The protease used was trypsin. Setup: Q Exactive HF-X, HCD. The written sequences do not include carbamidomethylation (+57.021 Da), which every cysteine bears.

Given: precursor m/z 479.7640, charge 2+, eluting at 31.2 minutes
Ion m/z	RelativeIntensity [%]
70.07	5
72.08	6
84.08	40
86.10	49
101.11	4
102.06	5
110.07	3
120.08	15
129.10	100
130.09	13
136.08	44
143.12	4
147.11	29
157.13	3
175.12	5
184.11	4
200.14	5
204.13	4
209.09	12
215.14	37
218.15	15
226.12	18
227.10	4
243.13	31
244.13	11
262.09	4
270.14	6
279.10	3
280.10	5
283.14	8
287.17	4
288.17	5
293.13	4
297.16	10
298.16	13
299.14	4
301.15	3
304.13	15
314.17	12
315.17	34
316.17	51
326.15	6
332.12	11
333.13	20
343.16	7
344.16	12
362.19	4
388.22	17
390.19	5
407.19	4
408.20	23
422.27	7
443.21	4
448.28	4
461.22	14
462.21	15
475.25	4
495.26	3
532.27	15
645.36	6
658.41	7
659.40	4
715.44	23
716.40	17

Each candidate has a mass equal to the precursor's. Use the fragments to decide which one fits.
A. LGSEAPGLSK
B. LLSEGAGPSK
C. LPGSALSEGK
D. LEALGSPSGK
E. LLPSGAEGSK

Option: D; peptide: LEALGSPSGK.

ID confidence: 99%
Peaks accounted for:
129.10,y1-H2O
86.10,L/I immonium
84.08,K-NH3 immonium
215.14,a2
243.13,b2
147.11,y1
388.22,y4
716.40,y8
532.27,y6
130.09,y1-NH3
314.17,b3
645.36,y7
70.07,P immonium
102.06,E immonium
204.13,y2
475.25,y5
101.11,K immonium
Looks chimeric with: DKGPLSTLK (2+, m/z 479.78): b2 244.13, b3 301.15, y4 448.28, y6 658.41, y7 715.44